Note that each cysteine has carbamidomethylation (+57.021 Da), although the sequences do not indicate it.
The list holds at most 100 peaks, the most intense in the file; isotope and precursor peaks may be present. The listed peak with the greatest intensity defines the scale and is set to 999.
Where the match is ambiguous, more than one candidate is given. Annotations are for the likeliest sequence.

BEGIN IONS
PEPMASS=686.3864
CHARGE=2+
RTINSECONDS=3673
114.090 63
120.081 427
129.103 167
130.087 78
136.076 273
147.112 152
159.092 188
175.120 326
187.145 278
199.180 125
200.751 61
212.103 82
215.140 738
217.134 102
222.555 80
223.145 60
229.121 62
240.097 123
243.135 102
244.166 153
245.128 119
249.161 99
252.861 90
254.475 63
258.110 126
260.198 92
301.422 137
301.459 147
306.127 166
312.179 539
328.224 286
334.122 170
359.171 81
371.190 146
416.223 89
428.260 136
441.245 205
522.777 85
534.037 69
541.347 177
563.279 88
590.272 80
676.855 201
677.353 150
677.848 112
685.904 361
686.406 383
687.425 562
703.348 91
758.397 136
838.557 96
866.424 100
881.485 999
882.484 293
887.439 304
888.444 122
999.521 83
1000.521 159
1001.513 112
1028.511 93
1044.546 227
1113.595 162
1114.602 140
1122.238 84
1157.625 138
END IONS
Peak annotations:
imm(Y): 136.076
y1: 175.120
a2: 187.145
b2: 215.140
b3: 328.224
y4: 428.260
y8^2: 441.245
y9^2: 522.777
y5: 541.347
y8: 881.485
y8 M+1: 882.484
y9: 1044.546
y10: 1157.625
Assignment: TLLYPQDLPVGR
Confidence in the match: 99%
Calculated mass: 1370.7558 Da; Share of listed intensity explained: 35%; Backbone bonds with an ion: 6 of 11; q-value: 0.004; Protein: Periostin (postna, A0AC58GMC3); Species: Danio rerio; Measured neutral mass: 1370.758 Da
Further peaks fit a co-eluting peptide: QELIEAFVEHR (2+, m/z 685.86): b2 258.110, y2 312.179, b3 371.190, y6 758.397, y7 887.439, y8 1000.521

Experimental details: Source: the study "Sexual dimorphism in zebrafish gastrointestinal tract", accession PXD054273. The biological material was derived from Danio rerio. GI tract homogenized in 1% SDS with sonication; proteins run ~2 cm into 12% SDS-PAGE, in-gel reduction, alkylation and trypsin digestion; peptides extracted with formic acid/acetonitrile; label-free LC-MS/MS on Q Exactive HF. Proteolysis: trypsin. Fragment spectra were generated by HCD and measured on Q Exactive HF.